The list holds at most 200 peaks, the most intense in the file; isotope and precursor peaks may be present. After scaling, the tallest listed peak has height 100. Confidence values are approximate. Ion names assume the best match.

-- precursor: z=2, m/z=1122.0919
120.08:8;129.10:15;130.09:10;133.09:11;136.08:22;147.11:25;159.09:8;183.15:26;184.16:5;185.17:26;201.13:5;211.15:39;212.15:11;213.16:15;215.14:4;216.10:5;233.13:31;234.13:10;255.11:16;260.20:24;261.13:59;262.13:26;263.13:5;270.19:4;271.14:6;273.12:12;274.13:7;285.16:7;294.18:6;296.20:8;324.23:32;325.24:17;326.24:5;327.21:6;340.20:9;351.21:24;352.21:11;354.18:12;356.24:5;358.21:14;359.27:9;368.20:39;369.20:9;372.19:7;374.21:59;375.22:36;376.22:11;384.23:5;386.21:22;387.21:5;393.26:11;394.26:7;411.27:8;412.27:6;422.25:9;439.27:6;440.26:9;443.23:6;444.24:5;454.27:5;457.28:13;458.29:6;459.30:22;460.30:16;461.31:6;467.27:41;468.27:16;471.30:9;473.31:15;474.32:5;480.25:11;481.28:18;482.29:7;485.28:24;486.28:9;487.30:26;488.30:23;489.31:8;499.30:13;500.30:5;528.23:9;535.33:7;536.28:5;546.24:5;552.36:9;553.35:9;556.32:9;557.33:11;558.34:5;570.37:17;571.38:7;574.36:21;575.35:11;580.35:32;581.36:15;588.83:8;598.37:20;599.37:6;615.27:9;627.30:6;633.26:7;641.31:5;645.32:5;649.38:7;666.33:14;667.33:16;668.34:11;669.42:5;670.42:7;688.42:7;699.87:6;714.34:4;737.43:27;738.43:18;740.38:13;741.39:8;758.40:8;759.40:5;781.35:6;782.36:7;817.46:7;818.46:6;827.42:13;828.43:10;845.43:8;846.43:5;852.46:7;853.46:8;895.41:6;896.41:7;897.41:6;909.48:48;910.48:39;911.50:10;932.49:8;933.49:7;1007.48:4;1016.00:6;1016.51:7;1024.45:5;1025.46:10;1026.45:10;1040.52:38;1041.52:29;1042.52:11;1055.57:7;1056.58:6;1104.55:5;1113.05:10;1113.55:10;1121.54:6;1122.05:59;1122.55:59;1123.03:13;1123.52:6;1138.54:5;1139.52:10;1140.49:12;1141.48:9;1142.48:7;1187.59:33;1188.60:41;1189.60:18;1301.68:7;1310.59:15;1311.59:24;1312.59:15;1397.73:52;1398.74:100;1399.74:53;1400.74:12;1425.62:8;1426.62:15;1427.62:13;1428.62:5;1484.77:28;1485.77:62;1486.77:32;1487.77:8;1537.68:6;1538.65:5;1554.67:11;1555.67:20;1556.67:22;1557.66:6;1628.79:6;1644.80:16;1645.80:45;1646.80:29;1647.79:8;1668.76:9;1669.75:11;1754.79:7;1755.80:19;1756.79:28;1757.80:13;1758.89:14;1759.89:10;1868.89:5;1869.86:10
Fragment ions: 147.11 (y1 +K), 260.20 (y2 +L), 359.27 (y3 +V), 473.31 (y4 +N), 574.36 (y5 +T), 737.43 (y6 +Y), 852.46 (y7 +D), 909.48 (y8 +G), 1040.52 (y9 +M), 1187.59 (y10 +F), 1397.73 (y12 +PI), 1484.77 (y13 +S), 1644.80 (y14 +C[+57.0215]), 213.16 (b2 +VL), 270.19 (b3 +G), 327.21 (b4 +G), 384.23 (b5 +G), 485.28 (b6 +T), 598.37 (b7 +L), 758.40 (b8 +C[+57.0215]), 845.43 (b9 +S), 1055.57 (b11 +PI), 129.10 (y1-H2O), 130.09 (y1-NH3), 467.27 (b6-H2O), 580.35 (b7-H2O), 740.38 (b8-H2O), 827.42 (b9-H2O), 185.17 (a2), 457.28 (a6), 570.37 (a7), 216.10 (internal-GGT), 273.12 (internal-GGGT), 285.16 (internal-LGGG), 120.08 (imm(F)), 136.08 (imm(Y)), 458.29 (a6 M+1), 468.27 (b6-H2O M+1), 474.32 (y4 M+1), 486.28 (b6 M+1), 571.38 (a7 M+1), 581.36 (b7-H2O M+1), 599.37 (b7 M+1), 738.43 (y6 M+1), 741.39 (b8-H2O M+1), 759.40 (b8 M+1), 828.43 (b9-H2O M+1), 846.43 (b9 M+1), 853.46 (y7 M+1), 910.48 (y8 M+1), 1041.52 (y9 M+1), 1042.52 (y9 M+2), 1056.58 (b11 M+1), 1188.60 (y10 M+1), 1189.60 (y10 M+2), 1398.74 (y12 M+1), 1399.74 (y12 M+2), 1400.74 (y12 M+3), 1485.77 (y13 M+1), 1486.77 (y13 M+2), 1487.77 (y13 M+3), 1645.80 (y14 M+1), 1646.80 (y14 M+2)
Ranked matches: {"VLGGGTLC[+57.0215]SPIFMGDYTNVLK via the M+1 peak": 0.90}
Elemental formula: C100H160N24O30S2
Theoretical neutral mass: 2241.1174 Da
Share of listed intensity explained: 43%
Bonds covered: 18 of 20
Measured neutral mass: 2242.169 Da (M+1 peak)
Residues whose order the peaks leave open: V1-L2, P10-I11
Apparently also in the isolation window: YPIISIEDGLDENDWEGFK, 2+, precursor 1120.54. Ions: 261.13 (b2), 294.18 (y2), 351.21 (y3), 374.21 (b3), 480.25 (y4), 487.30 (b4), 666.33 (y5), 895.41 (y7), 1024.45 (y8)

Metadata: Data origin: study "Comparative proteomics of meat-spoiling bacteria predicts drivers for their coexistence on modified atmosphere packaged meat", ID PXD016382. Recorded for this sample: material: bacterial cells; medium: meat simulation medium; time: exponential growth phase. Digest: trypsin. Instrument: Q Exactive HF-X (fragmentation by HCD).